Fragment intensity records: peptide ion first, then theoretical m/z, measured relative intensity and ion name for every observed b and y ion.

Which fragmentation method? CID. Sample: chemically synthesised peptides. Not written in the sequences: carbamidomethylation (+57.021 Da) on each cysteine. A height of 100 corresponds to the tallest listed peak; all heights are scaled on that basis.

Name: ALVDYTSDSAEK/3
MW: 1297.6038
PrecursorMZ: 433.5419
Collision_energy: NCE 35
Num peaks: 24
147.113 1 y1
174.100 1 y3^2
185.128 12 b2
275.129 1 y5^2
276.155 1 y2
284.197 1 b3
318.645 3 y6^2
347.193 2 y3
369.169 2 y7^2
399.224 3 b4
434.225 1 y4
450.701 5 y8^2
508.214 1 y9^2
549.251 100 y5
557.749 10 y10^2
562.287 2 b5
614.291 2 y11^2
636.284 3 y6
663.335 1 b6
737.331 1 y7
750.367 1 b7
865.394 1 b8
900.395 1 y8
1015.421 1 y9

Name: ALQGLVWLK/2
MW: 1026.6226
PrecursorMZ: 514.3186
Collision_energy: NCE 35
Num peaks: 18
147.113 6 y1
185.128 35 b2
260.197 14 y2
273.176 2 y4^2
313.187 46 b3
358.229 27 y6^2
370.208 12 b4
422.258 100 y7^2
446.276 34 y3
483.293 37 b5
545.345 32 y4
582.361 21 b6
658.429 15 y5
715.450 83 y6
768.440 12 b7
843.509 56 y7
881.524 27 b8
956.593 1 y8

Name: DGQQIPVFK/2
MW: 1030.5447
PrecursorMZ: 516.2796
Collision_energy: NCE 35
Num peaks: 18
147.113 1 y1
173.056 1 b2
294.181 10 y2
301.114 7 b3
302.197 1 y5^2
366.226 1 y6^2
393.250 2 y3
429.173 14 b4
430.255 12 y7^2
458.766 3 y8^2
490.302 100 y4
542.257 47 b5
603.386 25 y5
639.310 1 b6
731.445 28 y6
738.378 8 b7
859.504 2 y7
885.446 11 b8

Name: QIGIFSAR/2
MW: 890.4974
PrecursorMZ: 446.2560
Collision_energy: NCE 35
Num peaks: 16
175.119 1 y1
240.632 1 y4^2
242.150 9 b2
246.156 4 y2
299.171 1 b3
325.685 2 y6^2
333.188 19 y3
382.227 1 y7^2
412.255 3 b4
480.257 100 y4
559.324 1 b5
593.341 1 y5
646.356 1 b6
650.362 24 y6
717.393 1 b7
763.446 1 y7